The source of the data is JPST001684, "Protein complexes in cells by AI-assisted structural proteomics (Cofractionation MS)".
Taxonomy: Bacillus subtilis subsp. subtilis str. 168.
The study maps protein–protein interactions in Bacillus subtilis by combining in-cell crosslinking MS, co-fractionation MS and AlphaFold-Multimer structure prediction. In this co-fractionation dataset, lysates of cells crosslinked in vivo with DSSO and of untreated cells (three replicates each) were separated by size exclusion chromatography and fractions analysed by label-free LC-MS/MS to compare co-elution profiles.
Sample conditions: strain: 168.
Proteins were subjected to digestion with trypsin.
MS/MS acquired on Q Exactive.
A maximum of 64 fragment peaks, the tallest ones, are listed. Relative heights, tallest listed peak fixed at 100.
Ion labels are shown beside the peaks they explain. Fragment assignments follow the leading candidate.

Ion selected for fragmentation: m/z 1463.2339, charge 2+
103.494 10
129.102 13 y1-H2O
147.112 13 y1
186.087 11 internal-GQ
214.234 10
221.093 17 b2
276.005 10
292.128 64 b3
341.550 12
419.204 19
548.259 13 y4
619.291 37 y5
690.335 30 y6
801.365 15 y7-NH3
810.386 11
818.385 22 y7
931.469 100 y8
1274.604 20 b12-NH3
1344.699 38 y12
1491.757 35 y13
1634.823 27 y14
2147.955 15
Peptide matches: {"GYAVGQFNLNNLE[Methyl]FTQAILQAAEEE[Methyl]K": "15%", "GYAVGQFNLNNLE[Methyl]FTQAILQAAEE[Methyl]EK": "15%"}
Same sequence; the site is what is uncertain.
Neutral mass: 2924.453 Da